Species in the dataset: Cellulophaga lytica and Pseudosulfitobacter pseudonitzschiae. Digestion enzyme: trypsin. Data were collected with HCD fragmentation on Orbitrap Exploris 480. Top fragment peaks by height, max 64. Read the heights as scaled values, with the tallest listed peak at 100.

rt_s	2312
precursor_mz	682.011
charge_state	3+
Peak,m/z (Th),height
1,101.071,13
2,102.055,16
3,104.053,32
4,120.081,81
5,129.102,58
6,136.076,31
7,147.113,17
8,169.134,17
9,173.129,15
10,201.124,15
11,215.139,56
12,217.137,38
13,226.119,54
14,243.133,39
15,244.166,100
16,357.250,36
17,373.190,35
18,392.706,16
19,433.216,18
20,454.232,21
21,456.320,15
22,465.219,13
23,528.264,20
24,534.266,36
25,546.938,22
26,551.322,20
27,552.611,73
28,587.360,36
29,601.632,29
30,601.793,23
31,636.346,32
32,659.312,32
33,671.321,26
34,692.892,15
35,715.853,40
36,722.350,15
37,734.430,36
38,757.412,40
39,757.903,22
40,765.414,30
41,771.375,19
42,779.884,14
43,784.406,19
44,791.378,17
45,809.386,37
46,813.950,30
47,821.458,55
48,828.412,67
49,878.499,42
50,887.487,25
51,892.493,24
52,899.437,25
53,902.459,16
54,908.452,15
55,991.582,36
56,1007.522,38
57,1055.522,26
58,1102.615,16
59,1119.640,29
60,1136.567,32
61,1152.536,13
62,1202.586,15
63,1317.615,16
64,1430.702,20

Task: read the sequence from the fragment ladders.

Precursor m/z = 682.011, charge = 3+, neutral mass = 2043.011 Da.

y fragments, read from the C-terminus, starting with one water and one proton (19.018):
y1 147.113: +128.095 = K
y2 244.166: +97.053 = P
y3 357.250: +113.084 = L/I
y4 456.320: +99.070 = V
y5 587.360: +131.040 = M
y6 734.430: +147.070 = F
y7 821.458: +87.028 = S
y8 892.493: +71.035 = A
y9 1007.522: +115.029 = D
y10 1136.567: +129.045 = E
Interval from the last y ion to the full peptide (MH+): 907.45 = a gap, left open

Series: b; read from: N-terminus; start: a proton (1.007):
b? 722.350: +721.343 = a gap, left open
b? 809.386: +87.036 = S
b? 908.452: +99.066 = V
b? 1152.536: +244.084 = a gap (could be D + E, or M(+15.99) + P, in either order)

Combined: <721.343>SVEDASFMVLPK. These steps give only the mass of each gap. Any L could be I.

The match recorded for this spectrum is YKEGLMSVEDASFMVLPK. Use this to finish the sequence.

YKEGLM weighs 721.347, for the gap of 721.343.
Total: 2043.006 Da calculated, 2043.011 Da from the precursor.

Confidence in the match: firm
What each peak is: immonium E = 102.055; immonium M = 104.053; immonium F = 120.081; y1-H2O+ = 129.102; immonium Y = 136.076; y1+ = 147.113; y2+ = 244.166; y3+ = 357.250; y4+ = 456.320; internal SFMV = 465.219; y5+ = 587.360; b6+ = 722.350; y6+ = 734.430; b7-H2O+ = 791.378; b7+ = 809.386; y7+ = 821.458; y8+ = 892.493; b8+ = 908.452; y9+ = 1007.522; y10+ = 1136.567; b10+ = 1152.536